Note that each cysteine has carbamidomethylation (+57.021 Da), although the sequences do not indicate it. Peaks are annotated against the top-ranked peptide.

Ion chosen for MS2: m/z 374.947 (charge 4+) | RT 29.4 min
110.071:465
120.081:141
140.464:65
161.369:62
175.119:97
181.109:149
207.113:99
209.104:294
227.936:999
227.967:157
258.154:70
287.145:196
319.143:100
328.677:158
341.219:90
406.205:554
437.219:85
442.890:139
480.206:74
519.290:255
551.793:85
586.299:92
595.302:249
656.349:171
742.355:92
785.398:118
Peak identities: 175.12 y1, 406.21 y4, 519.29 y5, 656.35 y6, 328.68 y6^2, 785.40 y7, 551.79 y10^2, 595.30 y11^2, 442.89 y12^3, 586.30 y11-H2O^2, 181.11 internal-AH-CO, 209.10 internal-AH, 110.07 imm(H), 120.08 imm(F)
Match: VAHSFGLQ(deam)HLSSGR (confidence 0.95)
Elemental formula: C65H101N21O20; Calculated monoisotopic mass: 1495.7532 Da; Intensity explained: 59%; Bond coverage: 8 of 13; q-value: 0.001

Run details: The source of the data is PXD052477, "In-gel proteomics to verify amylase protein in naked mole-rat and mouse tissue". The study covers Mus musculus and Heterocephalus glaber. Sample details: extract: in-gel tryptic digest. The enzyme used for digestion was trypsin. Instrument: Orbitrap Exploris 480, HCD.